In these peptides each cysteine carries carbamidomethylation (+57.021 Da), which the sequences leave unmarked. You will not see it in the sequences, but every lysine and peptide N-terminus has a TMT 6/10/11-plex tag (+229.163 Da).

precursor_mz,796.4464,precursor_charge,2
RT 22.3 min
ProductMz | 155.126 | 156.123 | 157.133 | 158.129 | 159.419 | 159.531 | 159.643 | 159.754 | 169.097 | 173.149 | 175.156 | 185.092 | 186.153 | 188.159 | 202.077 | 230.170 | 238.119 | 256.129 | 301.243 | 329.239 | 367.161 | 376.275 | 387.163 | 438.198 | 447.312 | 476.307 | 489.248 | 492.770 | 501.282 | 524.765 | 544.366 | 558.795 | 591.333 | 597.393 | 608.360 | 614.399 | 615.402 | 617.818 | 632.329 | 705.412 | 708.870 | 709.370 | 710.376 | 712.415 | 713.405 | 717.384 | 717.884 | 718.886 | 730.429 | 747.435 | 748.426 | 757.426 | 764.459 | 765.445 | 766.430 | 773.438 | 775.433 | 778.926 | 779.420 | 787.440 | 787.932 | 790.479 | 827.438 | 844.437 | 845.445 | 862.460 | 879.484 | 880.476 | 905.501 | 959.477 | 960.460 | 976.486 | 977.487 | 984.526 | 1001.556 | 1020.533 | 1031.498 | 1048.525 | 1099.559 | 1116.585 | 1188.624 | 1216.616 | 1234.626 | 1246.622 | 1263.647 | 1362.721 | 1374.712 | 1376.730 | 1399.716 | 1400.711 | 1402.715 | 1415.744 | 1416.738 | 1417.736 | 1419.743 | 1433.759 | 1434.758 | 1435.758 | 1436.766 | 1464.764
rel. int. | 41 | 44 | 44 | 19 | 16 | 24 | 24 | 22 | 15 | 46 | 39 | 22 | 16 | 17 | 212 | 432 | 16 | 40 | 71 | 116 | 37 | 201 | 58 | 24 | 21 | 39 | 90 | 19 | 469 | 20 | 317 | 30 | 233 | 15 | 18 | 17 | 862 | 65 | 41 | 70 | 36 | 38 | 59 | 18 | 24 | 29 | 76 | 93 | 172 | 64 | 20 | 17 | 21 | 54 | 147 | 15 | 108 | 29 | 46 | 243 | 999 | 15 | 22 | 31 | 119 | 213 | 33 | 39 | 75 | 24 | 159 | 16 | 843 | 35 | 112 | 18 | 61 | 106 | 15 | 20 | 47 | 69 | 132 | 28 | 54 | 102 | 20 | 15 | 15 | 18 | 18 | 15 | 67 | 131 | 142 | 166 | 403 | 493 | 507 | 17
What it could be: {"VFDRDDAPAK": 0.99}
Modifications: only the fixed ones
Formula: C65[13C]8H116N16[15N]2O21
Calculated mass: 1590.8772 Da
Precursor mass error: +0.7 ppm
Intensity explained: 60%
Neutral mass: 1590.878 Da
Residues the ladder does not order: none
Fragment annotation:
  169.097 internal AP
  230.170 intact tag
  301.243 a1
  329.239 b1
  376.275 y1
  387.163 internal DRD
  447.312 y2
  476.307 b2
  489.248 b6++
  492.770 y7-NH3++
  501.282 y7++
  524.765 b7++
  544.366 y3
  558.795 y8++
  591.333 b3
  597.393 y4-H2O
  615.402 y4
  632.329 y9++
  712.415 y5-H2O
  713.405 y5-NH3
  730.429 y5
  747.435 b4
  787.440 p-H2O++
  787.932 p-NH3++
  827.438 y6-H2O
  862.460 b5
  959.477 b6-H2O
  960.460 b6-NH3
  977.487 b6
  984.526 y7-NH3
  1001.556 y7
  1020.533 a7
  1031.498 b7-NH3
  1048.525 b7
  1099.559 y8-NH3
  1116.585 y8
  1188.624 a9
  1216.616 b9
  1246.622 y9-NH3
  1263.647 y9

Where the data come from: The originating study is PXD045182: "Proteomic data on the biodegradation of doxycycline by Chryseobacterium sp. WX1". Origin (species): Chryseobacterium sp. P567. The sample: strain: WX1; material: cells; time: 24 h; medium: doxycycline degradation medium. The proteins underwent trypsin digestion. Instrument: Orbitrap Exploris 480; fragmentation: HCD.